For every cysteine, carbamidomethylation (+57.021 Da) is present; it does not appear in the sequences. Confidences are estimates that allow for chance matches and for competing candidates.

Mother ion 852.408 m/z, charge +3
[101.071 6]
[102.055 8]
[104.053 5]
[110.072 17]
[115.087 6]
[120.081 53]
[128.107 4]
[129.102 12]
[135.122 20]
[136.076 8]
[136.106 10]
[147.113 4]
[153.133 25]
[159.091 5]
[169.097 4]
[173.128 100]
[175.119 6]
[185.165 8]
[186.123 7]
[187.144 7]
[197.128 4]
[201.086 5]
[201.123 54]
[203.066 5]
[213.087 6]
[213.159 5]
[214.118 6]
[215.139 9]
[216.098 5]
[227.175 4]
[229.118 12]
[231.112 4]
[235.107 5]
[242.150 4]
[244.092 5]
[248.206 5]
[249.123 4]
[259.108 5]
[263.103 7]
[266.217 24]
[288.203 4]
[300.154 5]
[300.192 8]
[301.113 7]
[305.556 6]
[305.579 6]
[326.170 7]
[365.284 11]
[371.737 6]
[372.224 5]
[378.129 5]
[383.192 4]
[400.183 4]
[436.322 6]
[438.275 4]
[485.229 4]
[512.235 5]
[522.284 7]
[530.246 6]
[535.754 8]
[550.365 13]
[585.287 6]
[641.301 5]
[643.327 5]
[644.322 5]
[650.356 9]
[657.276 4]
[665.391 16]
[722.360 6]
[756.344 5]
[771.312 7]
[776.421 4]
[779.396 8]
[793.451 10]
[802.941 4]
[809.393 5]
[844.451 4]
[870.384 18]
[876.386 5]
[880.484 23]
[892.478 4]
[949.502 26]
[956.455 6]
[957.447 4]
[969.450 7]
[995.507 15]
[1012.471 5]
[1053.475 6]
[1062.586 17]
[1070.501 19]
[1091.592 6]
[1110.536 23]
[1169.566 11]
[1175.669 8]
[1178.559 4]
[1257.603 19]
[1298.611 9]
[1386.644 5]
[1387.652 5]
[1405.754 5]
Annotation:
173.128  a2
201.123  b2
120.081  immonium F
153.133  y1
266.217  y2
880.484  y8
1110.536  y10
135.122  y1-H2O
1070.501  b10
1257.603  y11
110.072  immonium H
665.391  y6
995.507  y9
550.365  y5
229.118  internal VE
1169.566  b11
365.284  y3
793.451  y7
136.106  y1-NH3
1298.611  b12
300.192  b3
535.754  b10++
185.165  internal IV-CO
102.055  immonium E
263.103  internal FD
186.123  internal VN-CO
301.113  internal DNA
956.455  b9
101.071  immonium Q
585.287  b11++
1053.475  b10-NH3
436.322  y4
722.360  b7
214.118  internal VN
216.098  internal SQ
1387.652  y12 13C
244.092  internal QD
1386.644  y12
641.301  b12-NH3++
213.159  internal IV
235.107  internal SF
203.066  internal DS
378.129  internal FDD
248.206  y2-H2O
809.393  b8
776.421  y7-NH3
400.183  internal DNAV
Sequence: SIVNNGHSFNVEFDDSQDNAVLK(+6)
Probability: 99%
Modifications: a heavy SILAC label on K23 | Elemental formula: C103[13C]6H165N31O40 | Theoretical neutral mass: 2554.2031 Da | Explained intensity: 66% | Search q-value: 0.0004 | Neutral mass: 2554.202 Da | Order taken from the database: S1-I2, N4-H7

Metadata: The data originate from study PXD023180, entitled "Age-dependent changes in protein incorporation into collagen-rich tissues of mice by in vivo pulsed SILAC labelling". The sample derives from Mus musculus. Recorded for this sample: treatment: pulsed SILAC heavy lysine diet. Digestion of the proteins employed trypsin. Peptides were fragmented with HCD.